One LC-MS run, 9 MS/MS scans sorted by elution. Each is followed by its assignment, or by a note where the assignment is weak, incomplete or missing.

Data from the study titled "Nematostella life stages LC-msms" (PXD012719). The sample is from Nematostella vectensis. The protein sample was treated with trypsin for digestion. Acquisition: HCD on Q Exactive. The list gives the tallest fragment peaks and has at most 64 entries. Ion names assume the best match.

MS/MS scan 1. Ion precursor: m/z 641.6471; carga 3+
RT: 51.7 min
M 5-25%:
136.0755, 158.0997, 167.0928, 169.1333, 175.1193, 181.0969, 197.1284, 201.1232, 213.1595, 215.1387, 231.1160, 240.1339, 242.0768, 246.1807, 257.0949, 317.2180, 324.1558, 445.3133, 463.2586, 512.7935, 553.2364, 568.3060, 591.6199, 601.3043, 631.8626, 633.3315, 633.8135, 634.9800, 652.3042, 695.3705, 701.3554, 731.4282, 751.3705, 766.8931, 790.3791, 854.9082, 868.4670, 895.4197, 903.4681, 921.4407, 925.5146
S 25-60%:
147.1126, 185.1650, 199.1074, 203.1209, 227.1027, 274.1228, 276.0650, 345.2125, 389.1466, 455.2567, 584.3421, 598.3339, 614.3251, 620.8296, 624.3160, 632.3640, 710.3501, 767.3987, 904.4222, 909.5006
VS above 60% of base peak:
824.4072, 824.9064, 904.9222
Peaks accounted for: 147.1126 is y1; 246.1807 is y2; 274.1228 is b2; 317.2180 is y3; 389.1466 is b3; 445.3133 is y4; 634.9800 is precursor-H2O³⁺; 710.3501 is y13²⁺; 766.8931 is y14²⁺; 767.3987 is y14²⁺ isotope; 824.4072 is y15²⁺; 824.9064 is y15²⁺ isotope; 895.4197 is y16-H2O²⁺; 904.4222 is y16²⁺; 904.9222 is y16²⁺ isotope
Ranking:
1) IC(cam)DISEGDKEDVDKAVK picked at isotope +2 - near certain
Chemical formula: C79H133N21O32S
Cleavages seen: 8 of 16
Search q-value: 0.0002

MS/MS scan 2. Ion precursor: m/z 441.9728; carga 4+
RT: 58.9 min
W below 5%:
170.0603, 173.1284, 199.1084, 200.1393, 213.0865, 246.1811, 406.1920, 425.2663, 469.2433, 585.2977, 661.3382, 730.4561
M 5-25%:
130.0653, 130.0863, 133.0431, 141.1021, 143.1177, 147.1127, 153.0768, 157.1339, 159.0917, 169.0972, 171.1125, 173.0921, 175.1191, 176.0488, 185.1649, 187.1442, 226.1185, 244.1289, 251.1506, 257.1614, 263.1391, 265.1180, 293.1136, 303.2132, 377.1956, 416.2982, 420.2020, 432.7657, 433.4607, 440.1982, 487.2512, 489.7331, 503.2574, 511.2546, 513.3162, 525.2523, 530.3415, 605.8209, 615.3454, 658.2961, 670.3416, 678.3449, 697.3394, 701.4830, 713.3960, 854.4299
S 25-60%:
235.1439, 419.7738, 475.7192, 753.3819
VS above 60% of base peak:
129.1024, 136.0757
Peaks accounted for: 133.0431 is imm(C(cam)); 136.0757 is imm(Y); 175.1191 is y1; 235.1439 is a2; 263.1391 is b2; 377.1956 is y6²⁺; 425.2663 is y3; 585.2977 is y4; 605.8209 is y10²⁺; 661.3382 is y11-H2O²⁺; 670.3416 is y11²⁺; 753.3819 is y6; 854.4299 is y7
Ranking:
1) YVYELDKTPAC(cam)HLR - near certain
Chemical formula: C79H121N21O23S
Precursor error: -2.5 ppm
Cleavages seen: 8 of 13
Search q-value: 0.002
Source protein: UMOD/GP2/OIT3-like D8C domain-containing protein (NEMVEDRAFT_v1g242253, A7S1S9)

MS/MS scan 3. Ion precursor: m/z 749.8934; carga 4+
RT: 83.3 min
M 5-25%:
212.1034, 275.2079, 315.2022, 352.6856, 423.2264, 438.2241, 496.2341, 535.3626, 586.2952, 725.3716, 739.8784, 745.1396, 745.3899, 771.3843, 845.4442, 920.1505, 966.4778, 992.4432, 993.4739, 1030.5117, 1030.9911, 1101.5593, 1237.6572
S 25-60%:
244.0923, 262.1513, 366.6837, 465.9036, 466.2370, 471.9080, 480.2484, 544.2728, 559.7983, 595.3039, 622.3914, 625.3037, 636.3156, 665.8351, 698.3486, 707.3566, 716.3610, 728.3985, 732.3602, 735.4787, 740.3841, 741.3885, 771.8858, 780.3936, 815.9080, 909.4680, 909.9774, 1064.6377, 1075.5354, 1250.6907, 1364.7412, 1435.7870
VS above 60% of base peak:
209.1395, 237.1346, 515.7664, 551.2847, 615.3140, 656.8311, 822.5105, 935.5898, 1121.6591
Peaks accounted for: 209.1395 is a2; 237.1346 is b2; 244.0923 is NE internal; 275.2079 is y2; 366.6837 is b6²⁺; 423.2264 is b7²⁺; 480.2484 is b8²⁺; 496.2341 is b4; 515.7664 is b9²⁺; 535.3626 is y4; 544.2728 is b15³⁺; 551.2847 is b10²⁺; 595.3039 is b5; 615.3140 is b11²⁺; 622.3914 is y5; 625.3037 is b17³⁺; 656.8311 is b12-H2O²⁺; 665.8351 is b12²⁺; 707.3566 is b13-H2O²⁺; 716.3610 is b13²⁺; 732.3602 is b6; 735.4787 is y6; 745.1396 is precursor-NH3⁴⁺; 745.3899 is precursor-NH3⁴⁺ isotope; 771.3843 is b14-H2O²⁺; 771.8858 is b14-NH3²⁺; 780.3936 is b14²⁺; 815.9080 is b15²⁺; 822.5105 is y7; 845.4442 is b7; 920.1505 is y25³⁺; 935.5898 is y8; 1064.6377 is y9; 1101.5593 is b10; 1121.6591 is y10; 1250.6907 is y11; 1364.7412 is y12; 1435.7870 is y13
Ranking:
1) HVMQVHLNAAQTTQANEGELSLSFLKK picked at isotope +2 - near certain
Chemical formula: C130H212N38O41S
Cleavages seen: 22 of 26
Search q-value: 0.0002
Source protein: DNA replication licensing factor MCM5 (NEMVEDRAFT_v1g238608, A7RIT1)
Protein positions: 531-557

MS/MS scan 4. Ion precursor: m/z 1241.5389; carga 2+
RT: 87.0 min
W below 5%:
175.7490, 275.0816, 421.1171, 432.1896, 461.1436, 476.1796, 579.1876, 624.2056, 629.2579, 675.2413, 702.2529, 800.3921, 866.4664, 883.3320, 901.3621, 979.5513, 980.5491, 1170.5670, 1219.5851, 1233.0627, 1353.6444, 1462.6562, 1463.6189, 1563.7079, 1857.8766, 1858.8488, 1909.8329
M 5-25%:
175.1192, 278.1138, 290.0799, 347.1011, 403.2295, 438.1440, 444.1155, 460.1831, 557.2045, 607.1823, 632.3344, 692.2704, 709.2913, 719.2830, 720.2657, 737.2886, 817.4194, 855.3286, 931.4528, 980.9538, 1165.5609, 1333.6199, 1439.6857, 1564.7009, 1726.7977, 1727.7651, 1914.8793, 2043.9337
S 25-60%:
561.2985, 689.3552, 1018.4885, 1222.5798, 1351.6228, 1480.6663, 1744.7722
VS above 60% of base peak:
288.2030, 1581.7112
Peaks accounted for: 175.1192 is y1; 275.0816 is NC(cam) internal; 278.1138 is b2; 288.2030 is y2; 290.0799 is C(cam)E internal; 347.1011 is C(cam)EG internal; 403.2295 is y3; 421.1171 is b3-NH3; 438.1440 is b3; 460.1831 is C(cam)EGL internal; 461.1436 is NC(cam)EG internal; 561.2985 is y5; 607.1823 is b5-NH3; 624.2056 is b5; 632.3344 is y6; 689.3552 is y7; 719.2830 is b6-H2O; 720.2657 is b6-NH3; 737.2886 is b6; 800.3921 is y8-NH3; 817.4194 is y8; 883.3320 is b7-NH3; 931.4528 is y9; 1018.4885 is y10; 1165.5609 is y11; 1222.5798 is y12; 1333.6199 is y13-H2O; 1351.6228 is y13; 1462.6562 is y14-H2O; 1480.6663 is y14; 1563.7079 is y15-H2O; 1564.7009 is y15-NH3; 1581.7112 is y15; 1727.7651 is y16-NH3; 1744.7722 is y16; 1857.8766 is y17; 1914.8793 is y18; 2043.9337 is y19
Ranking:
1) YNC(cam)EGLYTEEGFSNQGAGTDLR picked at isotope +1 - near certain
Chemical formula: C104H153N29O40S
Cleavages seen: 19 of 21
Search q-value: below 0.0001
Source protein: NADH-ubiquinone oxidoreductase 75 kDa subunit, mitochondrial (NEMVEDRAFT_v1g226219, A7RI03)
Protein positions: 369-390

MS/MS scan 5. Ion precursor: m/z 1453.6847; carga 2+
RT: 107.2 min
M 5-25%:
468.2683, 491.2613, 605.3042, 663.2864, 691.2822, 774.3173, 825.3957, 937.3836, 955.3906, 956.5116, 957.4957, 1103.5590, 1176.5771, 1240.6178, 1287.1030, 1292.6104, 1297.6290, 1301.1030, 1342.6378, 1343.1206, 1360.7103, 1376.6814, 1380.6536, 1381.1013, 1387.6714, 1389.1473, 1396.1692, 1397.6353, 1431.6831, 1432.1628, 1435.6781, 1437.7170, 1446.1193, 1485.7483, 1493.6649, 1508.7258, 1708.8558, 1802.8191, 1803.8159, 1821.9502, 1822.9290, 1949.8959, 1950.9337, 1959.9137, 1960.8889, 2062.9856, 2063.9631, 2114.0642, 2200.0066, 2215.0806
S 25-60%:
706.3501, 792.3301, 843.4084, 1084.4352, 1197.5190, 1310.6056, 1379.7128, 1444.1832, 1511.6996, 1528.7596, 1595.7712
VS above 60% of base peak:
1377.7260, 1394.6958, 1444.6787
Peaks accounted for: 491.2613 is y4; 605.3042 is y5; 663.2864 is a6; 691.2822 is b6; 706.3501 is y6; 774.3173 is b7-H2O; 792.3301 is b7; 825.3957 is y7-H2O; 843.4084 is y7; 937.3836 is b8-H2O; 955.3906 is b8; 1084.4352 is b9; 1103.5590 is y9; 1176.5771 is y20²⁺; 1197.5190 is b10; 1240.6178 is y10; 1292.6104 is b11-H2O; 1297.6290 is y11; 1301.1030 is b22²⁺; 1310.6056 is b11; 1343.1206 is b23-NH3²⁺; 1376.6814 is y12-H2O; 1394.6958 is y12; 1397.6353 is b12; 1444.1832 is precursor-H2O²⁺; 1444.6787 is precursor-NH3²⁺; 1493.6649 is b13-H2O; 1508.7258 is y13; 1511.6996 is b13; 1595.7712 is y14; 1708.8558 is y15; 1802.8191 is b16; 1803.8159 is b16 isotope; 1821.9502 is y16; 1949.8959 is b17; 2062.9856 is b18; 2114.0642 is y18; 2200.0066 is b19; 2215.0806 is y19
Ranking:
1) DYFGAHTYELLSNPGHFIHTNWTGK picked at isotope +1 - near certain
Chemical formula: C135H185N35O38
Cleavages seen: 18 of 24
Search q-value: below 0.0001
Source protein: 6-phosphogluconate dehydrogenase, decarboxylating (NEMVEDRAFT_v1g230495, A7SLT6)
Protein positions: 449-473

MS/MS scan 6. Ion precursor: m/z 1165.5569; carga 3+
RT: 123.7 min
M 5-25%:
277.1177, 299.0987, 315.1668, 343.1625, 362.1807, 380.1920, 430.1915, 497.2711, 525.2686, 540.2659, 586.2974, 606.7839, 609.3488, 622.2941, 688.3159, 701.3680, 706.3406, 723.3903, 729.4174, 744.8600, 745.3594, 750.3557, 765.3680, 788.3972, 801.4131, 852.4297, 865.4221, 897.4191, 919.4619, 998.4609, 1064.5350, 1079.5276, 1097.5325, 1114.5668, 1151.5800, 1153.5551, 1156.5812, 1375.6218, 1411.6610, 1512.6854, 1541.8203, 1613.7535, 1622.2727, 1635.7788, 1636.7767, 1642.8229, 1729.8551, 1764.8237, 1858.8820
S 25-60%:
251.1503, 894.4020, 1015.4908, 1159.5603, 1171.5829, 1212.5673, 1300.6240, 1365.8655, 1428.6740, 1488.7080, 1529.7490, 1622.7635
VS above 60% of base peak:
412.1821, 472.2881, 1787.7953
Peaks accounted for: 251.1503 is b2; 277.1177 is FE internal; 362.1807 is b3-H2O; 380.1920 is b3; 472.2881 is y4; 540.2659 is b9-H2O²⁺; 586.2974 is y10²⁺; 606.7839 is b10²⁺; 609.3488 is y5; 622.2941 is b5; 688.3159 is b11²⁺; 706.3406 is y12-NH3²⁺; 723.3903 is y6; 744.8600 is b12²⁺; 745.3594 is b12²⁺ isotope; 750.3557 is b6; 765.3680 is y13²⁺; 852.4297 is y7; 865.4221 is y15²⁺; 897.4191 is b7; 998.4609 is b8; 1015.4908 is y8; 1079.5276 is b9-H2O; 1097.5325 is b9; 1114.5668 is y9; 1153.5551 is y10-H2O; 1159.5603 is precursor-NH3³⁺; 1171.5829 is y10; 1212.5673 is b10; 1300.6240 is y11; 1375.6218 is b11; 1411.6610 is y12-NH3; 1428.6740 is y12; 1488.7080 is b12; 1512.6854 is y13-NH3; 1529.7490 is y13; 1613.7535 is y27-NH3²⁺; 1622.2727 is y27²⁺; 1622.7635 is y27²⁺ isotope; 1635.7788 is b13; 1636.7767 is b13 isotope; 1642.8229 is y14; 1729.8551 is y15; 1764.8237 is b14; 1858.8820 is y16
Ranking:
1) HIENQQFTVDYLFESLTQEGVYENHPSIR picked at isotope +1 - near certain
Chemical formula: C156H229N41O51
Cleavages seen: 23 of 28
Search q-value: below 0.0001
Source protein: JmjC domain-containing protein (NEMVEDRAFT_v1g244906, A7SFI3)
Protein positions: 327-355

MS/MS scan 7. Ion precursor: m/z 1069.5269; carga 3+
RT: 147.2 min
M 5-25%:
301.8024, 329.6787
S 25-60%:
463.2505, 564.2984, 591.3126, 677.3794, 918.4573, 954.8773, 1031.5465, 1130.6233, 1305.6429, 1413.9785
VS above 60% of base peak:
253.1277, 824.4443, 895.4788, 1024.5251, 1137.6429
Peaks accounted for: 463.2505 is y4; 564.2984 is y5; 591.3126 is b5; 677.3794 is y6; 824.4443 is y7; 895.4788 is y8; 918.4573 is b8; 1024.5251 is y9; 1031.5465 is b9; 1130.6233 is b10
Ranking:
1) KYDALVNNIVSTDMDFNQLEAFLTSQTK picked at isotope +1 - likely
2) KYDALVNNIVSTDMDFN(deam)QLEAFLTSQTK - long shot
3) KYDALVNNIVSTDMDFNQ(deam)LEAFLTSQTK - long shot
Either deamidation, or the instrument picked a heavier isotope.
Source protein: COMM domain-containing protein 1 (NEMVEDRAFT_v1g222319, A7T4R6)
Protein positions: 53-80

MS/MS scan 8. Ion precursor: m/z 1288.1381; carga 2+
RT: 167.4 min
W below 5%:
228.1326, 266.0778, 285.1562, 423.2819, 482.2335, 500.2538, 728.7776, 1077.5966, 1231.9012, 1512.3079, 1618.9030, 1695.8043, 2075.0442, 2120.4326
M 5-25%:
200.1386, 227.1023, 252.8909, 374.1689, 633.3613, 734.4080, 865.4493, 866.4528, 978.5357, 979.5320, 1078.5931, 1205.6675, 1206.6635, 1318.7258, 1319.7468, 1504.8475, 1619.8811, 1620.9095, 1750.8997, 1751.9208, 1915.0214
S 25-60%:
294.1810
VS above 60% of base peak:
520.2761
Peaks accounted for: 200.1386 is a2; 227.1023 is PE internal; 228.1326 is b2; 285.1562 is b3; 294.1810 is y2; 374.1689 is PEF internal; 482.2335 is b5-H2O; 500.2538 is b5; 520.2761 is y4; 633.3613 is y5; 734.4080 is y6; 865.4493 is y7; 866.4528 is y15-H2O²⁺; 978.5357 is y8; 979.5320 is y8 isotope; 1077.5966 is y9; 1078.5931 is y9 isotope; 1205.6675 is y10; 1206.6635 is y10 isotope; 1504.8475 is y13; 1618.9030 is y14
Ranking:
1) NLGNTC(cam)YMNSVLQVLMTLPEFK picked at isotope +3 - likely
2) NLGNTC(cam)YMN(deam)SVLQVLMTLPEFK picked at isotope +2 - long shot
Either deamidation, or the instrument picked a heavier isotope.
Source protein: Ubiquitin carboxyl-terminal hydrolase (NEMVEDRAFT_v1g78936, A7REZ3)
Protein positions: 304-325

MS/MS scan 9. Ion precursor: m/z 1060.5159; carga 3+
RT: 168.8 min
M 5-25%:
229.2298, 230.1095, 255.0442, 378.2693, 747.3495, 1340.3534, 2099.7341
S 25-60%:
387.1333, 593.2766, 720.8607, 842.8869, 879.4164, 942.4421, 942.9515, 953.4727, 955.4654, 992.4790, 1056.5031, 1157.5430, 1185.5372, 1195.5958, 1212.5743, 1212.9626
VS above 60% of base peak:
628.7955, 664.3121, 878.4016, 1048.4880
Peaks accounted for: 593.2766 is b10²⁺; 628.7955 is b11²⁺; 664.3121 is b12²⁺; 720.8607 is b13²⁺; 747.3495 is b6; 842.8869 is b15²⁺; 878.4016 is b16²⁺; 942.4421 is b17²⁺; 942.9515 is b17²⁺ isotope; 953.4727 is y8; 1048.4880 is b9; 1056.5031 is b19²⁺; 1185.5372 is b10; 1195.5958 is y10
Ranking:
1) NRVDFDMAVHAALEDAQVELVC(cam)LAGFMR picked at isotope +2 - very likely
Chemical formula: C137H217N39O42S3
Cleavages seen: 12 of 27
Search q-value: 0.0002
Source protein: Trifunctional purine biosynthetic protein adenosine-3 (NEMVEDRAFT_v1g114087, A7SD96)
Protein positions: 884-911